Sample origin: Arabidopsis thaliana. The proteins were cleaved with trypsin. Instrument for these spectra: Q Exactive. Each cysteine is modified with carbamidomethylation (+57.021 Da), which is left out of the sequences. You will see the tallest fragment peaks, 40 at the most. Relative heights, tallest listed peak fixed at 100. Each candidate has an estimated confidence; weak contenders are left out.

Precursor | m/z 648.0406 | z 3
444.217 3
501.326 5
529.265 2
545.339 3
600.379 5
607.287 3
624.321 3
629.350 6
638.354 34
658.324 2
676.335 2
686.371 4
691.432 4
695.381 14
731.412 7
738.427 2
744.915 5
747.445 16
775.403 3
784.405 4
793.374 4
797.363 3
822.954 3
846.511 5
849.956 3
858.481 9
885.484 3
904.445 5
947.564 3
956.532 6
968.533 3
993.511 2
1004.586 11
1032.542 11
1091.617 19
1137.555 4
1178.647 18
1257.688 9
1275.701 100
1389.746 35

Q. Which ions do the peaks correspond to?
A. 600.379: y5+; 747.445: y6+ +F; 846.511: y7+ +V; 947.564: y8+ +T; 1004.586: y9+ +G; 1091.617: y10+ +S; 1178.647: y11+ +S; 1275.701: y12+ +P; 638.354: y12++; 1389.746: y13+ +N; 695.381: y13++; 744.915: y14++ +V; 822.954: y16++ +GV; 858.481: y17++ +A; 1257.688: y12-H2O+; 629.350: y12-H2O++; 686.371: y13-H2O++; 849.956: y17-NH3++; 529.265: internal PSSGTV

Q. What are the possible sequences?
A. ILAGVVNPSSGTVFVEKPK
Estimated probability: 0.99
Not ruled out: nothing close

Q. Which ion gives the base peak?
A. The peak at m/z 1275.701 belongs to y12+, i.e. the last 12 residues (PSSGTVFVEKPK), charge 1+.

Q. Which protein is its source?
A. ABC transporter I family member 10 (ABCI10, Q8H1R4), residues 89 to 107 (other genes whose proteins hold it: 2).